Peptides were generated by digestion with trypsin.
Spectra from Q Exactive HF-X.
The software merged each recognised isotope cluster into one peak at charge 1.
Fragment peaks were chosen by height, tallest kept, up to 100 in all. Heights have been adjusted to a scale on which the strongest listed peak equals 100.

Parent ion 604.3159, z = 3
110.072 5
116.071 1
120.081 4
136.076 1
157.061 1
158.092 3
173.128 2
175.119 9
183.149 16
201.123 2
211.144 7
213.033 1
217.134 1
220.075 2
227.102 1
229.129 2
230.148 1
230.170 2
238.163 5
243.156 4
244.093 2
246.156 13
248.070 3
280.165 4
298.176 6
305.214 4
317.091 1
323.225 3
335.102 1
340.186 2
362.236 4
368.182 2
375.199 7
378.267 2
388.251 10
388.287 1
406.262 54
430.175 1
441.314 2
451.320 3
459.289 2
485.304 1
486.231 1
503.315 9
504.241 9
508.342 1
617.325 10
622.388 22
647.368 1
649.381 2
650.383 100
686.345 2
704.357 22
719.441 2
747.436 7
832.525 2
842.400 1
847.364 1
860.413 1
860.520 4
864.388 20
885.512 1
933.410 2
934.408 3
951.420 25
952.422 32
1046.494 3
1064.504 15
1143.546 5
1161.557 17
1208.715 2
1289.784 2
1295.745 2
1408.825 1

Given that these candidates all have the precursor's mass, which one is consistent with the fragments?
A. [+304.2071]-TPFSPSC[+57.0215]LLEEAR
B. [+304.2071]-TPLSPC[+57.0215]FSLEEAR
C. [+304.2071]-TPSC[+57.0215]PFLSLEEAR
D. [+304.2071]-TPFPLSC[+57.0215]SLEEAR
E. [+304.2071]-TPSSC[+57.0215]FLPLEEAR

Best fit: D
Ion types: b and y; matched: 9 for A, 8 for B, 8 for C, 15 for D and 7 for E.

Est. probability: 99%
Fragment assignments: F immonium (120.081), y1-NH3+ (158.092), LS-CO internal (173.128), y1+ (175.119), PL-CO internal (183.149), LS internal (201.123), PL internal (211.144), SC[+57.0215]-CO internal (220.075), y2-NH3+ (229.129), y2+ (246.156), SC[+57.0215] internal (248.070), PLS-H2O internal (280.165), PLS internal (298.176), cleaved tag (305.214), SC[+57.0215]S-H2O internal (317.091), SC[+57.0215]S internal (335.102), y3+ (375.199), a1+ (378.267), b1+ (406.262), b2-H2O+ (485.304), y4-H2O+ (486.231), b2+ (503.315), y4+ (504.241), y5+ (617.325), a3+ (622.388), b3+ (650.383), y6-H2O+ (686.345), y6+ (704.357), a4+ (719.441), b4+ (747.436), a5+ (832.525), y7-NH3+ (847.364), b5+ (860.520), y7+ (864.388), y8-H2O+ (933.410), y8+ (951.420), y9-H2O+ (1046.494), y9+ (1064.504), y10-H2O+ (1143.546), y10+ (1161.557)